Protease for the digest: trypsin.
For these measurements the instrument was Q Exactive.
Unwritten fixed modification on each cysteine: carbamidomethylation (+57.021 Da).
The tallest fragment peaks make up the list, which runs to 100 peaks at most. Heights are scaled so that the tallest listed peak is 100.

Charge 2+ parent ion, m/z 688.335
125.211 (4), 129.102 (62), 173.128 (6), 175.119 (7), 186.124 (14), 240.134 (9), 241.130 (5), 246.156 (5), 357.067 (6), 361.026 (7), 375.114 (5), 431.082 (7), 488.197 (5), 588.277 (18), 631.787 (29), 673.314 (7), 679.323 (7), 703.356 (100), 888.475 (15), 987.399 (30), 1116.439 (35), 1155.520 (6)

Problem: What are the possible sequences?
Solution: {"LSGDDGKPSCIAR": "very strong"}

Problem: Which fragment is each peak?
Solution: 175.12: y1 +R, 246.16: y2 +A, 703.36: y6, 888.48: y8 +GK, 588.28: y11^2 +GDD, 631.79: y12^2 +S, 488.20: b5, 673.31: b7 +GK, 240.13: b3-18, 173.13: a2, 679.32: precursor-18^2, 186.12: GK internal, 375.11: SGDD internal

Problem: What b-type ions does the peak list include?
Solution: b5 and b7.